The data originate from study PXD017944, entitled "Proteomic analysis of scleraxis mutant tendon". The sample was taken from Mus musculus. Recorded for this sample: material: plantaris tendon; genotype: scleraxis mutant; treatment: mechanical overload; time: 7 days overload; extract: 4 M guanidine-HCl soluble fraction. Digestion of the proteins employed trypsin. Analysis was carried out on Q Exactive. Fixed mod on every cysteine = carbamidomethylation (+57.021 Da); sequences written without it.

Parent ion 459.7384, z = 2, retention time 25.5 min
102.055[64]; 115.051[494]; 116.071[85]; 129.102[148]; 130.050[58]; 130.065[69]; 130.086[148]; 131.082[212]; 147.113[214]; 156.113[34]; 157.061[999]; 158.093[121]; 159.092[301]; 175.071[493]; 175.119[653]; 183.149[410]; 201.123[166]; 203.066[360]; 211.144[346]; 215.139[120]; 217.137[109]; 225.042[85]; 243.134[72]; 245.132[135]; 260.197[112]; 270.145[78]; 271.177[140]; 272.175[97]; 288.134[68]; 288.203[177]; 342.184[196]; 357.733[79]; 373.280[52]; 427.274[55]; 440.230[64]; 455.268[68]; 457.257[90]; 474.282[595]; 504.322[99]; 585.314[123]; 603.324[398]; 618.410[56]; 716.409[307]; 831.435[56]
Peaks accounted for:
imm(E) 102.055
y1-17 158.093
imm(W) 159.092
a2 175.071
y1 175.119
b2 203.066
internal LE-28 215.139
internal LE 243.134
y2-17 271.177
y2 288.203
y3-17 457.257
y3 474.282
y4-18 585.314
y4 603.324
y5 716.409
y6 831.435
Peptide candidates:
1. SDLEWLR (0.99)
Modifications: none | Precursor mass error: +1.7 ppm | Matched intensity: 46% | From protein: Nebulin (Neb, A0A571BF58) | Location: 2409-2415